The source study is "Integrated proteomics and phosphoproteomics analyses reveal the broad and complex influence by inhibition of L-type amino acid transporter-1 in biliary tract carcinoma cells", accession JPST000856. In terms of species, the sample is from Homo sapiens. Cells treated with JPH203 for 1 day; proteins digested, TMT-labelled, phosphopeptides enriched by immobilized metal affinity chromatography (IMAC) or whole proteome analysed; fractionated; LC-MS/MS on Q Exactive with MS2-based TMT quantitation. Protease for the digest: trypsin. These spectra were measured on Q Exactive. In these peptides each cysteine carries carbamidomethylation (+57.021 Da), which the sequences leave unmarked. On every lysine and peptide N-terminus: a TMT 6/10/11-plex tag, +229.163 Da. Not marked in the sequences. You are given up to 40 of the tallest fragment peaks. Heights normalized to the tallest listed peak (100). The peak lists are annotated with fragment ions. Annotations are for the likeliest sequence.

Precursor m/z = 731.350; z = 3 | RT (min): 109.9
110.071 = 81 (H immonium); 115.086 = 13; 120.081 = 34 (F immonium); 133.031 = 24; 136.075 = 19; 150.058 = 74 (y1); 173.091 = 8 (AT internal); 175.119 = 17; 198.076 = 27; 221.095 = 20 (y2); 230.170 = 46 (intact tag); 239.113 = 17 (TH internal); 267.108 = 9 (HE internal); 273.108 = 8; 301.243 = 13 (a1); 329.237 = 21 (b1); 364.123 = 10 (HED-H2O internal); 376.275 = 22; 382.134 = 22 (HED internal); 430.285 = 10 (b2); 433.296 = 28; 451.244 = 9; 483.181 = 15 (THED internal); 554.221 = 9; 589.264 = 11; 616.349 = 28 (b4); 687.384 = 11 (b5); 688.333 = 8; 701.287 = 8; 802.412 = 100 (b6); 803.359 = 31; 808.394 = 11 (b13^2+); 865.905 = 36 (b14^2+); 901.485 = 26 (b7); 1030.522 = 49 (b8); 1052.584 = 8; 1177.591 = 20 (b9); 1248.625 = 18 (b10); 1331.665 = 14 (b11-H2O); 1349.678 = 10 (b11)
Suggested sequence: VTGEADVEFATHEDAVAAM
Chance of being right: 0.99
Modified residues: only the fixed ones; Calculated monoisotopic mass: 2191.0306 Da; Backbone bonds with an ion: 14 of 18; Peptide ends: one end was not made by the enzyme